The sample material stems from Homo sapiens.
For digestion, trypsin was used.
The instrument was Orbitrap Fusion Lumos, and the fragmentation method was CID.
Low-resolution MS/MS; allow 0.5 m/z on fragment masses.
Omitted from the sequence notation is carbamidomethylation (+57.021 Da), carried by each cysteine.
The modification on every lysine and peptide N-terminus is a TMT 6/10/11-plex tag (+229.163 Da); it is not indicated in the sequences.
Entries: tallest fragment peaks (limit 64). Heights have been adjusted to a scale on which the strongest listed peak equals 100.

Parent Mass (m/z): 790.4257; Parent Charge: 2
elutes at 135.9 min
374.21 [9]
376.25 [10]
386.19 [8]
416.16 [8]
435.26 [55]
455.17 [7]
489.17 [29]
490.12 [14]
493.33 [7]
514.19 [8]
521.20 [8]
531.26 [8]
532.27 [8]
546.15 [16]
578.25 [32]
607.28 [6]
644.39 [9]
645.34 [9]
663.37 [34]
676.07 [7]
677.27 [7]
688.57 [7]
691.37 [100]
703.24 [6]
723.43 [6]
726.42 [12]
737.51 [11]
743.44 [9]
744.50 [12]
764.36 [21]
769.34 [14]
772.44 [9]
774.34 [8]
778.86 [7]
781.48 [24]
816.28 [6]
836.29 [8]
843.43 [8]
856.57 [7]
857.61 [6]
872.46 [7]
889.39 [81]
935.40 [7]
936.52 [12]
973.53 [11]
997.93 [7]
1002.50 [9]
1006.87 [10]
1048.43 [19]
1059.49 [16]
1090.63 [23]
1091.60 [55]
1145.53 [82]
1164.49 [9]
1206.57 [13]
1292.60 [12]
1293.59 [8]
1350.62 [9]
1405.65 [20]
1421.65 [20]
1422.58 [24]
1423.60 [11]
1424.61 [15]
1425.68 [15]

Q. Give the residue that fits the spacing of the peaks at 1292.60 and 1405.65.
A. They sit 113.05 apart, and that matches leucine or isoleucine (L/I) (residue mass 113.08).

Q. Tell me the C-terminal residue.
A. That is arginine (R).

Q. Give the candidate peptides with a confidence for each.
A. GSFGLPGQGDFLR
Probability: 99%

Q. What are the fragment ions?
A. 374.21 [b2], 435.26 [y3], 493.33 [a3], 521.20 [b3], 532.27 [y4-18], 578.25 [b4], 607.28 [y5], 663.37 [a5], 691.37 [b5], 774.34 [y7-18], 781.48 [precursor-18(2+)], 872.46 [y8-17], 889.39 [y8], 973.53 [b8], 1002.50 [y9], 1059.49 [y10], 1145.53 [b10], 1206.57 [y11], 1292.60 [b11], 1293.59 [y12], 1405.65 [b12]